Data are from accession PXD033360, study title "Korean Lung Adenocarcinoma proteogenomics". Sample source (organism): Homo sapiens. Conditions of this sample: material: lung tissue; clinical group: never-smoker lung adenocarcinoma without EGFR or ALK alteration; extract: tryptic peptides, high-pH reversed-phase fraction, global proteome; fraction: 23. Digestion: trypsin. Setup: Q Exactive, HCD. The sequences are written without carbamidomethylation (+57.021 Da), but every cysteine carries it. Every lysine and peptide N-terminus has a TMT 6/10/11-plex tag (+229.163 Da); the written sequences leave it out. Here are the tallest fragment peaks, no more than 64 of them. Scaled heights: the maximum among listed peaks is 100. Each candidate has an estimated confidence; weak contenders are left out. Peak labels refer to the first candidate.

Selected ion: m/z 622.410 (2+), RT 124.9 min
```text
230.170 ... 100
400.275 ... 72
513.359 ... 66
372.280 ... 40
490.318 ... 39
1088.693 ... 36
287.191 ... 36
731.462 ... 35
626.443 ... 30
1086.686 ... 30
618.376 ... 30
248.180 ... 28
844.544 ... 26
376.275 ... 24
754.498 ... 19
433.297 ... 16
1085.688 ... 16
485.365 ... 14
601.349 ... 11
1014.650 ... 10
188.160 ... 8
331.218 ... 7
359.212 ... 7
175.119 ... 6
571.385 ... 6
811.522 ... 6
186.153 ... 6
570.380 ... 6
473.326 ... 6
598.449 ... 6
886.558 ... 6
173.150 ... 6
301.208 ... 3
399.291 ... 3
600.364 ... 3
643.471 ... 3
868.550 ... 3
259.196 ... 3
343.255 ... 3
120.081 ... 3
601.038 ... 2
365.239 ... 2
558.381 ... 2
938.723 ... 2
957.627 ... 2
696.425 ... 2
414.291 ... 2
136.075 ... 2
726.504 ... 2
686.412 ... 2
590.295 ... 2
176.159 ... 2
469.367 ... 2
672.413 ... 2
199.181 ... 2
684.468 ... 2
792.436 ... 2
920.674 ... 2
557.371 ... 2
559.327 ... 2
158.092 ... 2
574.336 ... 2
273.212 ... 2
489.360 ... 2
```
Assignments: y1 +K 376.28, y2 +G 433.30, y3 +G 490.32, y4 +Q 618.38, y5 +I 731.46, y6 +I 844.54, y7 +I 957.63, b1 +G 287.19, b2 +I 400.28, b3 +I 513.36, b4 +I 626.44, b5 +Q 754.50, b6 +G 811.52, b7 +G 868.55, y4-H2O 600.36, y4-NH3 601.35, a1 259.20, a2 372.28, a3 485.37, a4 598.45, a5 726.50, cleaved tag 230.17
Hits:
#1 GIIIQGGK - very strong, 99%
Chemical formula: C51[13C]8H104N12[15N]2O14 | Theoretical neutral mass: 1242.8066 Da | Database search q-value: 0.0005 | Precursor neutral mass: 1242.805 Da | Stretches of unproven order: none